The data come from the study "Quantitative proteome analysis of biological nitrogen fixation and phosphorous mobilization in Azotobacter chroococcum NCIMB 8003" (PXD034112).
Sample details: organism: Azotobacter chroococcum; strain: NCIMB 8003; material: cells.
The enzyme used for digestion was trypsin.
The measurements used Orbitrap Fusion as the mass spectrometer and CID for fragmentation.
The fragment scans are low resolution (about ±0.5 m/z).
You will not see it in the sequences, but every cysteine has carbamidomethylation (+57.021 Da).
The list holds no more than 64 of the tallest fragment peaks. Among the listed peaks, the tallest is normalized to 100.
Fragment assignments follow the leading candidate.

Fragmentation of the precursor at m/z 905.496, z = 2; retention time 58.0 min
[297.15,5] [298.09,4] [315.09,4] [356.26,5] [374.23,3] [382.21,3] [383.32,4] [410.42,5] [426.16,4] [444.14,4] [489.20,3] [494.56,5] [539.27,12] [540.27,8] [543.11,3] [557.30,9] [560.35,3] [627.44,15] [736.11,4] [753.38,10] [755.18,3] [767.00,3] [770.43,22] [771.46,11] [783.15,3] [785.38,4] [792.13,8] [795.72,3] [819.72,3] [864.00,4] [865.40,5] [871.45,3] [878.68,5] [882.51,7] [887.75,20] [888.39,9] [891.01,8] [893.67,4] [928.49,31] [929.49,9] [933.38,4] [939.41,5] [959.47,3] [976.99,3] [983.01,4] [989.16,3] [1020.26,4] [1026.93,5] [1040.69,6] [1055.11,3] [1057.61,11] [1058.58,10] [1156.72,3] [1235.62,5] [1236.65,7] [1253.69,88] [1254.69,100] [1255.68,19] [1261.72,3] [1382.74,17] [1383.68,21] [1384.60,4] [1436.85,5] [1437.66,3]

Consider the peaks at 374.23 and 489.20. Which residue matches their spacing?
The gap amounts to 114.97; the matching residue is aspartate (D) at residue mass 115.03.

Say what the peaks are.
y4	374.23
y5 +D	489.20
y6 +A	560.35
y8 +PL	770.43
y9 +T	871.45
y10 +G	928.49
y11 +E	1057.61
y12 +V	1156.72
y13 +P	1253.69
y13++	627.44
y14 +E	1382.74
y16++ +SI	792.13
b3 +LNS	315.09
b5 +IE	557.30
b7 +PV	753.38
b8 +E	882.51
b9 +G	939.41
b14	1436.85
y4-H2O	356.26
y13-H2O	1235.62
y13-NH3	1236.65
b3-H2O	297.15
b5-H2O	539.27
b8-NH3	865.40
y8 M+1	771.46
y10 M+1	929.49
b14 M+1	1437.66

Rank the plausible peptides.
LNSIEPVEGTPLADGVAK
Confidence: almost certain
Close rivals: none

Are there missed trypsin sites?
No missed cleavages.

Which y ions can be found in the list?
y4, y5, y6, y8, y9, y10, y11, y12, y13, y14 and y16.

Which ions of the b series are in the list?
b3, b5, b7, b8, b9 and b14.